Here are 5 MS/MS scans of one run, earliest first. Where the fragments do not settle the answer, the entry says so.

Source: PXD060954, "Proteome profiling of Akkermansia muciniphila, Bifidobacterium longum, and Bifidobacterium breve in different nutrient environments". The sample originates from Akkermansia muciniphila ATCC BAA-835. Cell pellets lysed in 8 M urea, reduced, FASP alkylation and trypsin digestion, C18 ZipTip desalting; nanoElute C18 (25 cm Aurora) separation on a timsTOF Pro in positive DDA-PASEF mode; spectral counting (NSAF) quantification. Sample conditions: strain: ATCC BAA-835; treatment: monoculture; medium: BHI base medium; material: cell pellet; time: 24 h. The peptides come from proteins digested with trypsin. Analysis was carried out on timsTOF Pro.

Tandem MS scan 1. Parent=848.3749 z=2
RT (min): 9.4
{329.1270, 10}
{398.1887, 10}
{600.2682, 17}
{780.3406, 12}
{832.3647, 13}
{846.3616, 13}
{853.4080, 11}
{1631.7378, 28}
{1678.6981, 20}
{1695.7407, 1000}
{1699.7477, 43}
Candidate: HIM[+15.9949]AMGGEAYSQEGAK
Conf.: 55%
Lower-ranked matches: HIMAM[+15.9949]GGEAYSQEGAK (prob. 5%)
The fragments leave the site open.
Precursor neutral mass: 1694.735 Da
Marked peaks for the leading candidate: 398.1887 b3, 600.2682 b5, 853.4080 y8, 1695.7407 prec

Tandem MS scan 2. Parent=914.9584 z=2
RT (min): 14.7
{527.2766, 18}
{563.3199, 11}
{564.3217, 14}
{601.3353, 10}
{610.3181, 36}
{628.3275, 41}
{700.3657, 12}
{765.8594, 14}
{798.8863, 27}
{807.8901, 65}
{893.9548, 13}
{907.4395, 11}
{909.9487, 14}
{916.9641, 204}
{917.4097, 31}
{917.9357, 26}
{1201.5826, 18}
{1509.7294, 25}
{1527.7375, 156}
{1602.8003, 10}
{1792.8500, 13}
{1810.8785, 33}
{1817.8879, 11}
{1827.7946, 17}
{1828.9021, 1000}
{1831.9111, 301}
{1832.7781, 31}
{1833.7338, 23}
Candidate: LTSPQTPMLC[+57.0215]HPVGYK
Conf.: 90%
Modifications: carbamidomethylation on C10 | Monoisotopic mass: 1827.9012 Da | Intensity explained: 65% | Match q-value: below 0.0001 | Precursor neutral mass: 1827.902 Da
Marked peaks: 527.2766 b5, 563.3199 y5, 610.3181 b6-H2O, 628.3275 b6, 700.3657 y6, 798.8863 y14-H2O²⁺, 807.8901 y14²⁺, 1201.5826 y10, 1509.7294 y13-H2O, 1527.7375 y13, 1828.9021 prec

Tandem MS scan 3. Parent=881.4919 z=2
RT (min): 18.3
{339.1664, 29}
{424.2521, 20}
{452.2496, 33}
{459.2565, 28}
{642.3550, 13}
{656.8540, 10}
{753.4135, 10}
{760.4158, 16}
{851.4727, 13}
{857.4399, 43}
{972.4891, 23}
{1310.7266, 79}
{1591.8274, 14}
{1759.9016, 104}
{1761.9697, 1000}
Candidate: [-17.0265]-QQVIPLKPDSLTPQSK
Conf.: 90%
Modifications: cyclisation to pyroglutamate on the N-terminus | Monoisotopic mass: 1760.9672 Da | Intensity explained: 89% | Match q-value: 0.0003 | Precursor neutral mass: 1760.969 Da
Marked peaks: 339.1664 b3, 424.2521 a4, 452.2496 b4, 459.2565 y4, 760.4158 y7, 857.4399 y8-H2O, 972.4891 y9, 1310.7266 y12, 1761.9697 prec

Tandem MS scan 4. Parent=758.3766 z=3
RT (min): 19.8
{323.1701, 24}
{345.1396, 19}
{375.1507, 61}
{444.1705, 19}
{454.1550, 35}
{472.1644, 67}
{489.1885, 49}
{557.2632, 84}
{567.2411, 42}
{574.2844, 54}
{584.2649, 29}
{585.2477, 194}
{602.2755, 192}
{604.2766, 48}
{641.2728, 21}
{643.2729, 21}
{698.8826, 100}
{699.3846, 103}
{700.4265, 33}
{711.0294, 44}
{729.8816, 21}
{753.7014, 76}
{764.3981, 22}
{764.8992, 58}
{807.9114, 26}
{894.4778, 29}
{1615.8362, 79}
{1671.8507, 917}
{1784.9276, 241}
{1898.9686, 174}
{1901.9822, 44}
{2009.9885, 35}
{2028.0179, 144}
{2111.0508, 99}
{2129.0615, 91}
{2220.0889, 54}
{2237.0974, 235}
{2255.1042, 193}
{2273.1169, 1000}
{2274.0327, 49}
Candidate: GSTENIGSMPVFSHEPLTITR
Conf.: 90%
Modifications: none | Monoisotopic mass: 2272.1158 Da | Intensity explained: 76% | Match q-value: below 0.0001 | Precursor neutral mass: 2272.108 Da
Marked peaks: 345.1396 int TEN, 375.1507 b4, 472.1644 b5-NH3, 489.1885 b5, 574.2844 a6, 584.2649 b6-H2O, 585.2477 b6-NH3, 602.2755 b6, 698.8826 y12²⁺, 699.3846 y12²⁺ M+1, 700.4265 y6, 764.3981 y13²⁺, 807.9114 y14²⁺, 1671.8507 y15, 1784.9276 y16, 1898.9686 y17, 2009.9885 y18-H2O, 2028.0179 y18, 2111.0508 y19-H2O, 2129.0615 y19, 2273.1169 prec

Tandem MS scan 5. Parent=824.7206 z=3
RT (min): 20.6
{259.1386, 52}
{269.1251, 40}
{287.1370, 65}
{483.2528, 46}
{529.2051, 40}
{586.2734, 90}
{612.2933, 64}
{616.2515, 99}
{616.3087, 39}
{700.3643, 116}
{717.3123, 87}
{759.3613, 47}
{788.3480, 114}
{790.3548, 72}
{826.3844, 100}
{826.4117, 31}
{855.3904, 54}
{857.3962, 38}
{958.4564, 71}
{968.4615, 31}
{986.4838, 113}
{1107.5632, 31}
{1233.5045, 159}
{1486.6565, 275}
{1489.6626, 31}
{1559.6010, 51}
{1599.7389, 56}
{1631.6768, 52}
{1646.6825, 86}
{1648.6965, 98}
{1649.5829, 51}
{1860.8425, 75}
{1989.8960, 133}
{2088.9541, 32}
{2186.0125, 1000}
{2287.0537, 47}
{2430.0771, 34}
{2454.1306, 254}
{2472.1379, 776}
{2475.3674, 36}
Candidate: AGGTPVEFNLPGVC[+57.0215]DGIAMGHGGMK
Conf.: 99%
Modifications: carbamidomethylation on C14 | Monoisotopic mass: 2471.1396 Da | Intensity explained: 77% | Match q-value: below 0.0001 | Precursor neutral mass: 2471.140 Da
Marked peaks: 259.1386 a4, 269.1251 b4-H2O, 287.1370 b4, 483.2528 b6, 529.2051 int PGVC[+57.0215]D, 586.2734 y6, 612.2933 b7, 700.3643 int PVEFNL, 717.3123 y7, 759.3613 b8, 788.3480 y8, 855.3904 b9-H2O, 857.3962 y17²⁺, 958.4564 y10, 986.4838 b10, 1233.5045 y12, 1486.6565 y15, 1599.7389 y16, 1860.8425 y18, 1989.8960 y19, 2088.9541 y20, 2186.0125 y21, 2287.0537 y22, 2472.1379 prec